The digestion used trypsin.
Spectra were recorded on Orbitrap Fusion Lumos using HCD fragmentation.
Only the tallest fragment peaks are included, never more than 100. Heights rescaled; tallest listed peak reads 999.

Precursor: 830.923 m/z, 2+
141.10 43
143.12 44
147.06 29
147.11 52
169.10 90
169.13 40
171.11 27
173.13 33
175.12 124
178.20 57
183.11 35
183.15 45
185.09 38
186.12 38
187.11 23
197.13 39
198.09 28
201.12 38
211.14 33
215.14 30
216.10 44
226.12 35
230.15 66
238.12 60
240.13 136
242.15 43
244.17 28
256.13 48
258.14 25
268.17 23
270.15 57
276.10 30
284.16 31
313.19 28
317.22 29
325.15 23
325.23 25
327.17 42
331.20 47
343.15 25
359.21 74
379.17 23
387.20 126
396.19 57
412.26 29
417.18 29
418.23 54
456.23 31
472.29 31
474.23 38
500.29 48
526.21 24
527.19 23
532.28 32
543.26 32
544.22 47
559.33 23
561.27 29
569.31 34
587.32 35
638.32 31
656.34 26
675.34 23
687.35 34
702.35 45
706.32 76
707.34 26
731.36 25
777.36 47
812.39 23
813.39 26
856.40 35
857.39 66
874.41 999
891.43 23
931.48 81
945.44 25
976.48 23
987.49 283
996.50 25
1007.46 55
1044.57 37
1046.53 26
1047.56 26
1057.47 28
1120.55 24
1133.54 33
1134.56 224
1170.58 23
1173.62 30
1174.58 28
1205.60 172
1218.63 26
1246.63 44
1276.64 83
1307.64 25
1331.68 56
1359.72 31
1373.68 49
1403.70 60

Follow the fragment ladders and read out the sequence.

The precursor sits at m/z 830.923 with charge 2+, so the neutral mass is 1659.831 Da.

Start at 19.018 (water plus a proton) and follow the y series from the C-terminus:
y1 147.11: +128.09 = K
y3 331.20: +184.09 = a gap that may be P + S (this step gives no order)
y4 418.23: +87.03 = S
y5 532.28: +114.05 = N
y ion 706.32: +174.04 = a gap of unknown composition
y ion 777.36: +71.04 = A
y ion 874.41: +97.05 = P
y ion 987.49: +113.08 = L/I
y ion 1134.56: +147.07 = F
y ion 1205.60: +71.04 = A
y ion 1276.64: +71.04 = A
y ion 1373.68: +97.04 = P
From: last y ion; to: whole peptide (MH+); difference: 287.16 = a gap that may be M + R (this step gives no order)

Sequence with mass gaps: [gap 287.16]PAAFLPA[gap 174.04]NS[gap 184.09]K. Mass does not tell L from I, so L stands for either.

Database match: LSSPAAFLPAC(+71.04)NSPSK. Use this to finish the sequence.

The gap of 287.16 is LSS, calculated 287.148.
The gap of 174.04 is C(+71.04), calculated 174.046.
The gap of 184.09 is PS, calculated 184.085.
Whole peptide: calculated 1659.829 Da, measured 1659.831.

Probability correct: 90%
Identified fragments: 141.10 is internal PA-CO, 147.11 is y1, 169.10 is internal PA, 173.13 is a2, 183.11 is b2-H2O, 183.15 is internal LP-CO, 185.09 is internal SP, 201.12 is b2, 211.14 is internal LP, 238.12 is internal SPA-H2O, 240.13 is internal PAA, 256.13 is internal SPA, 270.15 is b3-H2O, 313.19 is y3-H2O, 327.17 is internal SPAA, 331.20 is y3, 387.20 is internal PAAF, 418.23 is y4, 456.23 is internal LPAC(+71.04), 500.29 is internal PAAFL, 532.28 is y5, 544.22 is internal PAC(+71.04)NS, 656.34 is b7-H2O, 687.35 is y13²⁺, 706.32 is y6, 777.36 is y7, 856.40 is y8-H2O, 857.39 is y8-NH3, 874.41 is y8, 987.49 is y9, 1134.56 is y10, 1205.60 is y11, 1276.64 is y12, 1373.68 is y13